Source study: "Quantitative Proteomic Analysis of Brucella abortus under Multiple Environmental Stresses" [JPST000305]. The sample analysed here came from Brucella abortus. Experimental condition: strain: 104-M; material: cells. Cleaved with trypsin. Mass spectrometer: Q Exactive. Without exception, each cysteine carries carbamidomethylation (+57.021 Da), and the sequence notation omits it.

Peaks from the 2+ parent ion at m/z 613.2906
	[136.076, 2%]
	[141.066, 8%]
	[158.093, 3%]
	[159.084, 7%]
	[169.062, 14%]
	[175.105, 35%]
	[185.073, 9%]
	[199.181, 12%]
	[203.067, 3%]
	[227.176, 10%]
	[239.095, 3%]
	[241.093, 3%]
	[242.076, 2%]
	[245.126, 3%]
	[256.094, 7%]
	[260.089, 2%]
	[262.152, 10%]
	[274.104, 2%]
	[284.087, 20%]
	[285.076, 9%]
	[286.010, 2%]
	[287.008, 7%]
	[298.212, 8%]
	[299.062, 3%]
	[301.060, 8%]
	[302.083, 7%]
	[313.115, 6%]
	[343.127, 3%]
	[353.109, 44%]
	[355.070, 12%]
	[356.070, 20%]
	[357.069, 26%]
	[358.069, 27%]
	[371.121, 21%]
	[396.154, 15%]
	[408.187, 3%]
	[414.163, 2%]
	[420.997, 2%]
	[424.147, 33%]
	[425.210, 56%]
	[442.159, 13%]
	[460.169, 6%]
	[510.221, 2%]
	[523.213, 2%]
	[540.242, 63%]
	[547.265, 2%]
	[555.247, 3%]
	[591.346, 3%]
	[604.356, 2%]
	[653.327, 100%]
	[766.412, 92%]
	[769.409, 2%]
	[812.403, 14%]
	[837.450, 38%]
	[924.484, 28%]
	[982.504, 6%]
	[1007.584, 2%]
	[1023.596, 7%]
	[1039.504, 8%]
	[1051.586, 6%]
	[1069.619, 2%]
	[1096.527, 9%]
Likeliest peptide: EGDSALLDYSR (prob. 99%)
Modifications: none; Calculated mass: 1224.5622 Da; Explained intensity: 61%; Bonds covered: 9 of 10; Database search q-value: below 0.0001; Protein match: Histidinol dehydrogenase (hisD, Q57F99); Taxon: Brucella abortus; Observed mass: 1224.567 Da; Order not fixed by the main ion series: S10-R11
Assigned peaks:
ion	m/z
y2	262.152
y3	425.210
y4	540.242
y5	653.327
y6	766.412
y7	837.450
y8	924.484
y9	1039.504
y10	1096.527
b5	460.169
y1-NH3	158.093
y2-NH3	245.126
y3-NH3	408.187
y4-NH3	523.213
b2-H2O	169.062
b3-H2O	284.087
b4-H2O	371.121
b5-H2O	442.159
b6-H2O	555.247
a3	274.104
internal LL-CO	199.181
internal DS	203.067
internal LL	227.176
internal GDS-H2O	242.076
internal GDS	260.089
internal ALL	298.212
immonium Y	136.076